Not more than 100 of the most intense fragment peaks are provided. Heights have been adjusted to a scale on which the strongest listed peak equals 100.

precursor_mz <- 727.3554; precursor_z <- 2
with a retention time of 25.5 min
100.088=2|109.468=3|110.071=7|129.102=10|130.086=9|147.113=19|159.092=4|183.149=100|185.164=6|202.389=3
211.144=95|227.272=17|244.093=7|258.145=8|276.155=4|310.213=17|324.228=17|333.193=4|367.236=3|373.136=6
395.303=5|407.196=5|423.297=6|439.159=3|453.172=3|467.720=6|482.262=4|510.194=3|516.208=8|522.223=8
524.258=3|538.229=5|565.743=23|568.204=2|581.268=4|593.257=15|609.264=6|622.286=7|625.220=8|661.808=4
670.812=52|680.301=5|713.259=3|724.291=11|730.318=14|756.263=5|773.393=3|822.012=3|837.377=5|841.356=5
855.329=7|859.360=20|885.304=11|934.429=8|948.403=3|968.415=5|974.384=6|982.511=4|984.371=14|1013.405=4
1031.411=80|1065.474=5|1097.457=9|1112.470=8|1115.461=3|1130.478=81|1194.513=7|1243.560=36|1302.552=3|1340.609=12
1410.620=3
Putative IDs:
* IPIVGDEHADMEK: 99%
Molecular formula: C62H100N16O22S
Monoisotopic mass: 1452.6919 Da
Precursor mass error: +3.0 ppm
Intensity explained: 78%
Bond coverage: 12 of 12
Order not fixed by the main ion series: none
Peaks accounted for: y1 +K = 147.113, y2 +E = 276.155, y3 +M = 407.196, y4 +D = 522.223, y5 +A = 593.257, y6 +H = 730.318, y7 +E = 859.360, y8 +D = 974.384, y9 +G = 1031.411, y9++ = 516.208, y10 +V = 1130.478, y10++ = 565.743, y11 +I = 1243.560, y11++ = 622.286, y12 +P = 1340.609, y12++ = 670.812, b2 +IP = 211.144, b3 +I = 324.228, b4 +V = 423.297, b10++ = 524.258, y1-H2O = 129.102, y1-NH3 = 130.086, y2-H2O = 258.145, y7-H2O = 841.356, y9-H2O = 1013.405, y10-H2O = 1112.470, y12-H2O++ = 661.808, a2 = 183.149, a4 = 395.303, int PIV = 310.213, int PIVG = 367.236, int GDEH = 439.159, int DEHA = 453.172, int PIVGD = 482.262, imm. H = 110.071

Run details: Proteolysis was carried out with trypsin. Fragmentation by HCD.